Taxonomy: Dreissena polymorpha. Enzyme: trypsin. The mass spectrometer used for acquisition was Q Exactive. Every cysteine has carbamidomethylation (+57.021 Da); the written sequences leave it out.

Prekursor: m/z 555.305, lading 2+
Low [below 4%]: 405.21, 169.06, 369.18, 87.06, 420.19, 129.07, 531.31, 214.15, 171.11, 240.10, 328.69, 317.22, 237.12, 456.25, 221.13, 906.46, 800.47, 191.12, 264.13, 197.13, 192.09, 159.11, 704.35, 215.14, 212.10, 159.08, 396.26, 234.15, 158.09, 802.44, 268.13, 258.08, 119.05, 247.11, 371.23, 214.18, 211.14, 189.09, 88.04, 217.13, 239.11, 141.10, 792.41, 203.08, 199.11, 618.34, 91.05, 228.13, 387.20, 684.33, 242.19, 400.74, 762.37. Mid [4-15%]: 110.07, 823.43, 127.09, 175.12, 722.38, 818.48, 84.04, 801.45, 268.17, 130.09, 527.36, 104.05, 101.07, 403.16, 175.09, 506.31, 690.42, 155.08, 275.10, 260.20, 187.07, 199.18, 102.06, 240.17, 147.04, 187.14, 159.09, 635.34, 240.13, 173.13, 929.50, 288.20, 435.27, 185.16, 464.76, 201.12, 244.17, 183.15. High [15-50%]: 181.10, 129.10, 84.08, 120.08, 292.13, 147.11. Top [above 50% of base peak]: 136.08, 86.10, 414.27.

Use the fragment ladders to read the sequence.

The 2+ precursor ion, m/z 555.305, has neutral mass 1108.595 Da.

y series, C-terminal residue first, counted from water plus a proton (19.018):
y1 147.11: +128.09 = K
y2 260.20: +113.09 = L/I
y3 317.22: +57.02 = G
y4 414.27: +97.05 = P
y5 527.36: +113.09 = L/I
y6 690.42: +163.06 = Y
y7 818.48: +128.06 = Q
Interval from the last y ion to the full peptide (MH+): 291.12 = a gap (could be Q + Y, in either order)

b fragments, read from the N-terminus, starting with one proton (1.007):
b2 292.13: +291.12 = a gap (could be Q + Y, in either order)
b3 420.19: +128.06 = Q

These steps get as far as <gap 291.12>QYLPGLK, leaving the gaps open. Any L could be I.

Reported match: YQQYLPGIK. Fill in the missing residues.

291.12 = YQ (calculated 291.122)
Whole peptide: calculated 1108.592 Da, measured 1108.595.

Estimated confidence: confident
Identified fragments: 136.08 = Y immonium | 86.10 = L/I immonium | 414.27 = y4 | 129.10 = y1-H2O | 84.08 = K-NH3 immonium | 292.13 = b2 | 147.11 = y1 | 127.09 = int. PG-CO | 818.48 = y7 | 84.04 = Q-NH3 immonium | 801.45 = y7-NH3 | 268.17 = int. LPG | 130.09 = y1-NH3 | 527.36 = y5 | 101.07 = Q immonium | 403.16 = b3-NH3 | 690.42 = y6 | 155.08 = int. PG | 275.10 = b2-NH3 | 260.20 = y2 | 929.50 = y8-NH3 | 183.15 = int. LP-CO | 405.21 = int. QYL | 420.19 = b3 | 171.11 = int. GI | 317.22 = y3 | 264.13 = a2 | 396.26 = y4-H2O | 211.14 = int. LP | 242.19 = y2-H2O